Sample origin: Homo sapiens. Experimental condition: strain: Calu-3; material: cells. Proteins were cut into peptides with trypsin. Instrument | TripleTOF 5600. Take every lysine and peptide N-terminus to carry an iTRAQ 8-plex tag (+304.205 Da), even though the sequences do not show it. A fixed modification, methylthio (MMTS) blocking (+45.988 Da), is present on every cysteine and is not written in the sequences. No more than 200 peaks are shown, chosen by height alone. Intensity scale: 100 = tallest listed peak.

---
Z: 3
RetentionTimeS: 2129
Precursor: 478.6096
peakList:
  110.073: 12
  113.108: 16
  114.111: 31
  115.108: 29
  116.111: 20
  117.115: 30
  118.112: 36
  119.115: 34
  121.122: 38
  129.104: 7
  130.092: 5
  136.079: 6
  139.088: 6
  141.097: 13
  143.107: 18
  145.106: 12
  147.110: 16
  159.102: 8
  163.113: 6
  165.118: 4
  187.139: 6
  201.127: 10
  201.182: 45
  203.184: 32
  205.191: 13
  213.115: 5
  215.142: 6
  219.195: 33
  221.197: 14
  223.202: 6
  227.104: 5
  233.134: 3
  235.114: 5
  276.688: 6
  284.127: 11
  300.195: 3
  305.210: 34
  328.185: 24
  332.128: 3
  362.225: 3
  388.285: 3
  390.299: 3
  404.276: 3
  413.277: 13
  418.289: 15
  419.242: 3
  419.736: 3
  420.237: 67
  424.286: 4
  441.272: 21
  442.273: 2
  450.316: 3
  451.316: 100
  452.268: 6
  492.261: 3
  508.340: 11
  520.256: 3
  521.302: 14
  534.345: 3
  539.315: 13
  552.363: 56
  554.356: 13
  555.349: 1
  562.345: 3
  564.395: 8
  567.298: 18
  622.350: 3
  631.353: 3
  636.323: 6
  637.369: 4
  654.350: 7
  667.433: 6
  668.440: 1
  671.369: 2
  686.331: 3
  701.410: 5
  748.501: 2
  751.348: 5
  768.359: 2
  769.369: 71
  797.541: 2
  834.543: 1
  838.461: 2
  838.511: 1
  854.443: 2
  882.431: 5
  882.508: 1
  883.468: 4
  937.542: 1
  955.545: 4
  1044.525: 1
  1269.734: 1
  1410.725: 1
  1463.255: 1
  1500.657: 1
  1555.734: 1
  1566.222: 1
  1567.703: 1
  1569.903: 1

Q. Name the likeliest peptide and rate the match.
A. DFSDITK
How sure: very high, 99%

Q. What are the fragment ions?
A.
reporter ion: 113.108
reporter ion: 114.111
reporter ion: 115.108
reporter ion: 116.111
reporter ion: 117.115
reporter ion: 118.112
reporter ion: 119.115
reporter ion: 121.122
y2++: 276.688
cleaved tag: 305.210
b1: 420.237
y1: 451.316
y2-H2O: 534.345
a2: 539.315
y2: 552.363
b2: 567.298
b3-H2O: 636.323
b3: 654.350
b4-H2O: 751.348
b4: 769.369
b5: 882.431

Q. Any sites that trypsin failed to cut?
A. The peptide contains none.

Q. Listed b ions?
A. b1, b2, b3, b4 and b5.

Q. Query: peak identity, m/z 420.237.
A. The signal at m/z 420.237 is annotated b1: the first residue (D), charge 1+.